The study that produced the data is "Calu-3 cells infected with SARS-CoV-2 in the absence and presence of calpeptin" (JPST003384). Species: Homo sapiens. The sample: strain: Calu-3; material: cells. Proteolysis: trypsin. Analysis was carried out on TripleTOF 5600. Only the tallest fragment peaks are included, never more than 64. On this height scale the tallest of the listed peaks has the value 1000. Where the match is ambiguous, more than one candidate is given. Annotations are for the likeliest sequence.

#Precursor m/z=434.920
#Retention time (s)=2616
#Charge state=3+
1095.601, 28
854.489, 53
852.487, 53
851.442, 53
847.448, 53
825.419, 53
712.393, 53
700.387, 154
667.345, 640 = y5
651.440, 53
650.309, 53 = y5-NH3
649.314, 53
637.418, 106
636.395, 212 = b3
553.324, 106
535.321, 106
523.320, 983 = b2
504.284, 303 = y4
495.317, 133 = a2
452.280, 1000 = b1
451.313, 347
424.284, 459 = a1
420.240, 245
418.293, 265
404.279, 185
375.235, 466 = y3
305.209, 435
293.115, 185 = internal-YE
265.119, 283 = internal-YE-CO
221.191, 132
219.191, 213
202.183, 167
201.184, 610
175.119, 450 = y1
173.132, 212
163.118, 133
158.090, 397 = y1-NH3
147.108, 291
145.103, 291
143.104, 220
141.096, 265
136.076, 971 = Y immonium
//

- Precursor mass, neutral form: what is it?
  That works out to 1301.738 Da: (m/z − 1.00728) × 3.

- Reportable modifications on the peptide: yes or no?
  Yes - an iTRAQ 8-plex tag on the N-terminus.

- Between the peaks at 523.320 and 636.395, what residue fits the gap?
  The interval measures 113.075 and matches leucine or isoleucine (L/I), residue mass 113.084.

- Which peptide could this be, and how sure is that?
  {"[iTRAQ8plex]-FAIYETVR": 0.98}

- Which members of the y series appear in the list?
  y1, y3, y4 and y5.

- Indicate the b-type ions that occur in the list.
  b1, b2 and b3.

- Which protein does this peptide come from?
  Mitochondrial dicarboxylate carrier (SLC25A10, Q9UBX3), residues 79 to 86.